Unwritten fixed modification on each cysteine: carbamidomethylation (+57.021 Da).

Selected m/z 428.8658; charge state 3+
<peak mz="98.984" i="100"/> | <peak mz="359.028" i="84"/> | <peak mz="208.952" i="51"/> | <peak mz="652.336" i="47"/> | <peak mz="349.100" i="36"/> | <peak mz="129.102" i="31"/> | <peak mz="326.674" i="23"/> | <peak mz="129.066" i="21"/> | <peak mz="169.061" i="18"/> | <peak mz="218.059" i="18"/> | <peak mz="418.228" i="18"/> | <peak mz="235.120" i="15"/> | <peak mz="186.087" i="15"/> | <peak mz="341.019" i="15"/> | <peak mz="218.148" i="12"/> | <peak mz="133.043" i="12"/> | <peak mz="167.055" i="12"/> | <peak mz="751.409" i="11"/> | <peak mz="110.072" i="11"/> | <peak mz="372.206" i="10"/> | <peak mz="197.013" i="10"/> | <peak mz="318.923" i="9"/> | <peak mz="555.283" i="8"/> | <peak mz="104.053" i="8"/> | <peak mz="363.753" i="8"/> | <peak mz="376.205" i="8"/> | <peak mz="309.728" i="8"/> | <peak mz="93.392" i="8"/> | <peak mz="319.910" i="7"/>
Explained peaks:
ion	m/z
y2	218.148
y4	418.228
y5	555.283
y6	652.336
y6++	326.674
y7	751.409
y7++	376.205
b2	186.087
y1-H2O	129.102
b2-NH3	169.061
int(CGM)	349.100
imm(M)	104.053
imm(H)	110.072
imm(C(cam))	133.043
Top hit: GQCGMVPHAEAK - 0.99
Molecular formula: C52H85N17O17S2 | Precursor mass error: +0.4 ppm | Explained intensity: 41% | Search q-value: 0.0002 | Order not shown by the fragments: G1-Q2, C3-M5, A9-E10, A11-K12

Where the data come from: Species listed for the study: Leishmania tarentolae and Trypanosoma cruzi cruzi. Digestion enzyme: trypsin. Spectrometer: Q Exactive.